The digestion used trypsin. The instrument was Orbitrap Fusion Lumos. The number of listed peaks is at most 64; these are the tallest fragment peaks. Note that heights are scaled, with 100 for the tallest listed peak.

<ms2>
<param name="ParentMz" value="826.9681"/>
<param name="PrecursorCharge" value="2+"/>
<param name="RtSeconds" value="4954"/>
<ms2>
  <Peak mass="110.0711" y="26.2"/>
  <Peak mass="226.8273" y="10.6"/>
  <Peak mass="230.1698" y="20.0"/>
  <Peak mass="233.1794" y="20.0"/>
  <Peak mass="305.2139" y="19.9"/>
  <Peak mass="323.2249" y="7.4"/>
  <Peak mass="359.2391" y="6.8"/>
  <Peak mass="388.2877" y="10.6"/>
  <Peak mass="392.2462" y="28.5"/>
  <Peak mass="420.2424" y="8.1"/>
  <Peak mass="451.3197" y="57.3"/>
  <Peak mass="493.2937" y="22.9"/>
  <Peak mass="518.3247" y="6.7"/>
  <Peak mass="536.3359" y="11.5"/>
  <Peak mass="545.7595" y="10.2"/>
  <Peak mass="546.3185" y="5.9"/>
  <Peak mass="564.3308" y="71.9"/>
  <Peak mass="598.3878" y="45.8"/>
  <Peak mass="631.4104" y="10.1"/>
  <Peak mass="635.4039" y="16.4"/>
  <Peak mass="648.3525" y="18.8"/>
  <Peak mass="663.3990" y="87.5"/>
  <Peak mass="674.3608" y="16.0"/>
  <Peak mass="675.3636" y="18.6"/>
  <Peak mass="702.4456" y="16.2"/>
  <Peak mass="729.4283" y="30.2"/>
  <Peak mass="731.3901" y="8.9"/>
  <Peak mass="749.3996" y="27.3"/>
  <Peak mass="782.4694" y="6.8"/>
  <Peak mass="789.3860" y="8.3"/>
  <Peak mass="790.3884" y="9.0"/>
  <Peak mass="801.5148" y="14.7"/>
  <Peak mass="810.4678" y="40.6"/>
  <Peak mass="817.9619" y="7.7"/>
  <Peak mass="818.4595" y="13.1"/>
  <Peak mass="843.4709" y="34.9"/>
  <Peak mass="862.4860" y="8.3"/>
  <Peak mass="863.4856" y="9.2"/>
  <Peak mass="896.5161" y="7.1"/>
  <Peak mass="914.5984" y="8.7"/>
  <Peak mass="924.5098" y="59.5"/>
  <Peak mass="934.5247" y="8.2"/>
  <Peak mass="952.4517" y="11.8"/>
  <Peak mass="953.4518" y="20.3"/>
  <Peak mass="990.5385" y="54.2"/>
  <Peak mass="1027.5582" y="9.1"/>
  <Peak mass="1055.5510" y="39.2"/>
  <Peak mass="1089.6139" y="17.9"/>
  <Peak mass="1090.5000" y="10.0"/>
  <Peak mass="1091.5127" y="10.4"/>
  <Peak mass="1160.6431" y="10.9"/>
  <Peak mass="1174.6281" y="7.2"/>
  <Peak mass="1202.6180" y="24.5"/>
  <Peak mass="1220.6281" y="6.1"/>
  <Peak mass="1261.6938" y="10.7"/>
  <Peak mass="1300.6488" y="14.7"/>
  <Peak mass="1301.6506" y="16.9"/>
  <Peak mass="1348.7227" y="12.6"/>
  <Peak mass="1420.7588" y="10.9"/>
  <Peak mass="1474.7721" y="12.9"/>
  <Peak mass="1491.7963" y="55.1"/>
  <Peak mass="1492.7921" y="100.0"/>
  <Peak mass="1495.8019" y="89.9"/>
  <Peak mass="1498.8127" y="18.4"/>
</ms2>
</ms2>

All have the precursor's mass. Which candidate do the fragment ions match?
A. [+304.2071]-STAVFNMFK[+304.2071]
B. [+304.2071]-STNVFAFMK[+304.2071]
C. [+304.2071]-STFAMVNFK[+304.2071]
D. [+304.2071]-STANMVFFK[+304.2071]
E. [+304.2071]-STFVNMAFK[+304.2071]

A = [+304.2071]-STAVFNMFK[+304.2071].

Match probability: 99%
Peak annotations: 451.32: y1, 598.39: y2, 729.43: y3, 843.47: y4, 990.54: y5, 1089.61: y6, 1160.64: y7, 1261.69: y8, 392.25: b1, 493.29: b2, 564.33: b3, 663.40: b4, 810.47: b5, 924.51: b6, 1055.55: b7, 1202.62: b8, 546.32: b3-H2O, 536.34: a3, 635.40: a4, 782.47: a5, 896.52: a6, 1027.56: a7, 1174.63: a8, 817.96: precursor-H2O++, 818.46: precursor-NH3++, 305.21: intact tag
Apparently also in the isolation window: [+304.2071]-DLDTIANEPLHYDWEALR (3+, m/z 825.75): 359.24: y3, 648.35: b3, 674.36: y5, 749.40: b4, 789.39: y6, 862.49: b5, 952.45: y7